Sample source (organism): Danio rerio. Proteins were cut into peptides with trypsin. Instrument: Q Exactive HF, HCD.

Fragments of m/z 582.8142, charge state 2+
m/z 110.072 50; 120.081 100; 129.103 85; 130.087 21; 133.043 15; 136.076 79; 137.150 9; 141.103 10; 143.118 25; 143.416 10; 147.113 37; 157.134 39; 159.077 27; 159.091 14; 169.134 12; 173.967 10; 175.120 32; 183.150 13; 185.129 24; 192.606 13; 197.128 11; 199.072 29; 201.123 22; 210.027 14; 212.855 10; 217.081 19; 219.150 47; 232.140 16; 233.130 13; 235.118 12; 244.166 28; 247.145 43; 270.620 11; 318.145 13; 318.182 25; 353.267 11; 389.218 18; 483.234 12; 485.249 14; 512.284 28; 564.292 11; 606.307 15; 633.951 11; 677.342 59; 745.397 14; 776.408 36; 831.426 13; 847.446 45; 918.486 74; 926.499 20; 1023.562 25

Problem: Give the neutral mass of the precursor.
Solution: The neutral mass is 1163.614 Da, from (m/z − 1.00728) × 2.

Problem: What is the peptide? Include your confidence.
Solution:
- VFAAVAC(+57.02)TVAR | almost certain

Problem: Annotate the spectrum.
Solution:
120.081,immonium F
133.043,immonium C(cam)
175.120,y1
219.150,a2
247.145,b2
318.182,b3
389.218,b4
606.307,y5
677.342,y6
776.408,y7
847.446,y8
918.486,y9

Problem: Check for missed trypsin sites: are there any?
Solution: Missed cleavages: none.